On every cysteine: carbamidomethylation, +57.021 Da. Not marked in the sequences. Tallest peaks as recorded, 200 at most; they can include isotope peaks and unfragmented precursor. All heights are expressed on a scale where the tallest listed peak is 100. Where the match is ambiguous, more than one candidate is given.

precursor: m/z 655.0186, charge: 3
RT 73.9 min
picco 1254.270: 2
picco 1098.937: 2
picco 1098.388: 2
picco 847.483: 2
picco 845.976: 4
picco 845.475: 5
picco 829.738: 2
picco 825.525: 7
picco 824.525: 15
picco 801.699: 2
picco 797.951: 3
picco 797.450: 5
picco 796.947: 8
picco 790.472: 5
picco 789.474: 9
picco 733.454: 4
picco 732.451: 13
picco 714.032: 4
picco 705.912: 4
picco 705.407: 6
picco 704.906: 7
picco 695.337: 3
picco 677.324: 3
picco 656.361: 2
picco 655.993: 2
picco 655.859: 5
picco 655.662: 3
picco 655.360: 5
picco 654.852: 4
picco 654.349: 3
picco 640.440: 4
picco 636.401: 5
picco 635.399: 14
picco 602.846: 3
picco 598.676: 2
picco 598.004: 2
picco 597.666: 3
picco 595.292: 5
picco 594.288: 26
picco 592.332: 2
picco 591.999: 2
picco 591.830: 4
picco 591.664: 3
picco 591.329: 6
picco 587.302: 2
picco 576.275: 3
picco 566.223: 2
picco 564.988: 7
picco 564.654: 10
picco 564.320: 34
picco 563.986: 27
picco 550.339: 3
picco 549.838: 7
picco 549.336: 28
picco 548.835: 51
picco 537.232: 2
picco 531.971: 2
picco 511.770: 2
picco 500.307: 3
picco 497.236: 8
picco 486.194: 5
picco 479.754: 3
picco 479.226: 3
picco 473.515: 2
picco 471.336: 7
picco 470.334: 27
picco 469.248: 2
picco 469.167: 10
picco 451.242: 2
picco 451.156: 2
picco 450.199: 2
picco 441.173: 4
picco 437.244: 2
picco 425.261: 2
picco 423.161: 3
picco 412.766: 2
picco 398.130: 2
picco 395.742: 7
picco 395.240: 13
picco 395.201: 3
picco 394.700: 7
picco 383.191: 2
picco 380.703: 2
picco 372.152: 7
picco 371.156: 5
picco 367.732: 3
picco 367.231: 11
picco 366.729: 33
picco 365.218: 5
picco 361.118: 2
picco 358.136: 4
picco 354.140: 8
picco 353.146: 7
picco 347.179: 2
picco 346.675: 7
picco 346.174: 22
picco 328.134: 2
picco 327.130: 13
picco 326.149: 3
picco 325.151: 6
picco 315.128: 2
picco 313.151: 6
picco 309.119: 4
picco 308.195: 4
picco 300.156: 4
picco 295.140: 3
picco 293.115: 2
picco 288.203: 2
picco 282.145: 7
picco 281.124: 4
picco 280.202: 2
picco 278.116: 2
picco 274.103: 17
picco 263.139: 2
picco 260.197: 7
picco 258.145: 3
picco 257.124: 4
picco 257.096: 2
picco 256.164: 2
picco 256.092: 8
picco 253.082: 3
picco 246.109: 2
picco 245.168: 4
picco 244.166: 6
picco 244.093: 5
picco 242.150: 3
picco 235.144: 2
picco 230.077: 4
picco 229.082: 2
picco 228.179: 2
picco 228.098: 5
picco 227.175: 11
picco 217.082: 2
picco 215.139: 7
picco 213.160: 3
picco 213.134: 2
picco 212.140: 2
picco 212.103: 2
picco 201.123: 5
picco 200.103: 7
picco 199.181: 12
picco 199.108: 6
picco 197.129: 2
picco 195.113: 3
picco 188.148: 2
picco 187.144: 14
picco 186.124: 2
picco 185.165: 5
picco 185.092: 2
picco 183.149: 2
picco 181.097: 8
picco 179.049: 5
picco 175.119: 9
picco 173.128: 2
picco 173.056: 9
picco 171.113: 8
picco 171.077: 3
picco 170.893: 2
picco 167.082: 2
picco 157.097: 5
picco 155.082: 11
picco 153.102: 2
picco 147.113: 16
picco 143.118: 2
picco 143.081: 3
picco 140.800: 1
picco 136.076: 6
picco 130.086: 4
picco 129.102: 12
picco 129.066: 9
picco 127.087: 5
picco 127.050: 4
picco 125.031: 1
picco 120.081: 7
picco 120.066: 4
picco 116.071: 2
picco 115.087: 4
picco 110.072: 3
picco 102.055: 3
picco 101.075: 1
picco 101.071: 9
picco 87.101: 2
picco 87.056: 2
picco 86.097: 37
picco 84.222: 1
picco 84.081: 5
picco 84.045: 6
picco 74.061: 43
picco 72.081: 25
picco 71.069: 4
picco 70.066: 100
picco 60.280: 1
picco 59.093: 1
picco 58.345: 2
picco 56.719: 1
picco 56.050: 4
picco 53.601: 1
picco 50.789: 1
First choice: GDTPPSPSQPPLGPPIHIR
Chance of being right: 0.99
Mods: none
Formula: C88H139N25O26
Mass error: +0.8 ppm
Bonds covered: 12 of 18
Taxon: Cryptococcus neoformans
Measured neutral mass: 1962.034 Da
Residues whose order the peaks leave open: G1-D2, P5-S6, P7-Q9, P11-L12, P15-I16
Identified fragments: {"70.066": "immonium P", "71.069": "immonium P iso1", "74.061": "immonium T", "84.045": "immonium Q-NH3", "86.097": "immonium L/I", "87.101": "immonium L/I iso1", "101.071": "immonium Q", "110.072": "immonium H", "173.056": "b2", "175.119": "y1", "213.134": "y3^2+", "246.109": "a3", "256.092": "b3-H2O", "257.096": "b3-H2O iso1", "274.103": "b3", "282.145": "int PPS", "288.203": "y2", "295.140": "int PSQ-H2O", "308.195": "int PPL", "313.151": "int PSQ", "353.146": "b4-H2O", "365.218": "int PPLG", "366.729": "y6^2+", "367.231": "y6^2+ iso1", "367.732": "y6^2+ iso2", "371.156": "b4", "383.191": "int TPPS", "395.240": "y7^2+", "395.742": "y7^2+ iso1", "425.261": "y3", "450.199": "b5-H2O", "497.236": "int PSPSQ", "500.307": "y9^2+", "537.232": "b6-H2O", "548.835": "y10^2+", "549.336": "y10^2+ iso1", "549.838": "y10^2+ iso2", "550.339": "y10^2+ iso3", "563.986": "y16^3+", "564.320": "y16^3+ iso1", "564.654": "y16^3+ iso2", "564.988": "y16^3+ iso3", "594.288": "int PPSPSQ", "595.292": "int PPSPSQ iso1", "597.666": "y17^3+", "598.004": "y17^3+ iso1", "635.399": "y5", "636.401": "y5 iso1", "704.906": "y13^2+", "705.407": "y13^2+ iso1", "705.912": "y13^2+ iso2", "732.451": "y6", "733.454": "y6 iso1", "789.474": "y7", "790.472": "y7 iso1", "796.947": "y15^2+", "797.450": "y15^2+ iso1", "797.951": "y15^2+ iso2", "845.475": "y16^2+", "845.976": "y16^2+ iso1"}

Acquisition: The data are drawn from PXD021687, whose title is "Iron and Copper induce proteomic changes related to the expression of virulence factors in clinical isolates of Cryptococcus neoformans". The sample was prepared from Cryptococcus neoformans VNI. Protease for the digest: trypsin. The data come from Q Exactive HF.